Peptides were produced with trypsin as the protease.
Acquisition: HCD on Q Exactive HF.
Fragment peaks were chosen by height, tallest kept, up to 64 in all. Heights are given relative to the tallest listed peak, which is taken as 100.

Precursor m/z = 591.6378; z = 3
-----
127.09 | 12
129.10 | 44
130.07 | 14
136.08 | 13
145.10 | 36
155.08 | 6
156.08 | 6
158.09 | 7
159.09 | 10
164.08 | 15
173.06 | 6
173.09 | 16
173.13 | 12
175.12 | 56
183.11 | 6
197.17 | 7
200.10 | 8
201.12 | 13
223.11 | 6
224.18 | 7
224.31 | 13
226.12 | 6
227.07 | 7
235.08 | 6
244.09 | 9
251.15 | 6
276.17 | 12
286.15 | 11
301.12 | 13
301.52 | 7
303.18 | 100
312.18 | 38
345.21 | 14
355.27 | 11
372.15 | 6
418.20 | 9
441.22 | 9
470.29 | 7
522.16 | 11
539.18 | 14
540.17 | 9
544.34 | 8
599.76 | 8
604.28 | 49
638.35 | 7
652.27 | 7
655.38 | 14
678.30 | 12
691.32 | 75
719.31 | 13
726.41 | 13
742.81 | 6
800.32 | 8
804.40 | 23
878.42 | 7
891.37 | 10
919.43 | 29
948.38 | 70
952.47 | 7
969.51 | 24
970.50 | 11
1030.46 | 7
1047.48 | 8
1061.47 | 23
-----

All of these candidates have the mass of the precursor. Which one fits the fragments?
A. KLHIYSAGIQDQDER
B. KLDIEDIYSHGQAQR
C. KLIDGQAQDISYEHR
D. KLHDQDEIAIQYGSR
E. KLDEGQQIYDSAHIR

C, peptide KLIDGQAQDISYEHR.

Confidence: 0.99
Peaks accounted for: 136.08 = imm(Y), 158.09 = y1-NH3, 175.12 = y1, 224.18 = b2-H2O, 301.12 = DGQ internal, 312.18 = y2, 355.27 = b3, 372.15 = DGQA internal, 441.22 = y3, 470.29 = b4, 604.28 = y4, 638.35 = b6-NH3, 655.38 = b6, 691.32 = y5, 726.41 = b7, 804.40 = y6, 919.43 = y7, 952.47 = b9-NH3, 969.51 = b9, 1030.46 = y8-NH3, 1047.48 = y8